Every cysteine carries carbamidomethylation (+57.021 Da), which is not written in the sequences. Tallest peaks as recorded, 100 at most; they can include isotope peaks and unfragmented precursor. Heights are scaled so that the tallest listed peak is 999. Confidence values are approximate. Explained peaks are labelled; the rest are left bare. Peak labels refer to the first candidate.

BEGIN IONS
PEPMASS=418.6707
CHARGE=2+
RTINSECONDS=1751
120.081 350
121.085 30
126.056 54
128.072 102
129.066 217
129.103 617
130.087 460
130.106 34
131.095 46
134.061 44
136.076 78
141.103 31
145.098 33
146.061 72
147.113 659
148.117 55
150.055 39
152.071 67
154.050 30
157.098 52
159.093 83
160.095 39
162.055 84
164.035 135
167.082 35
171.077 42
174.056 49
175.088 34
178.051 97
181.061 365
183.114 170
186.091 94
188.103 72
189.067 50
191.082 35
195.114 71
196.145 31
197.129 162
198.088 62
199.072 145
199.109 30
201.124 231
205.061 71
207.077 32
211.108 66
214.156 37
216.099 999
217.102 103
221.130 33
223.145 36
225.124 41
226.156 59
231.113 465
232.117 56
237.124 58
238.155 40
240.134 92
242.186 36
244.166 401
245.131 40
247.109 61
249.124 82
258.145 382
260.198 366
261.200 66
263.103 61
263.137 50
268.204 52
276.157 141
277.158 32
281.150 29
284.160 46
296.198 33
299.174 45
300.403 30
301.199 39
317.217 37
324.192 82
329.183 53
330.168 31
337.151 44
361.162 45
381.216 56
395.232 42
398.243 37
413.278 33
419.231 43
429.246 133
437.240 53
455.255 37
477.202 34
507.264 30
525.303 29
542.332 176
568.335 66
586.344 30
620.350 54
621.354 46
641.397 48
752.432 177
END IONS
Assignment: unassigned
Precursor neutral mass: 835.327 Da

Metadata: The sample was taken from Homo sapiens. The proteins had been digested by trypsin. MS instrument: Q Exactive | fragmentation: HCD.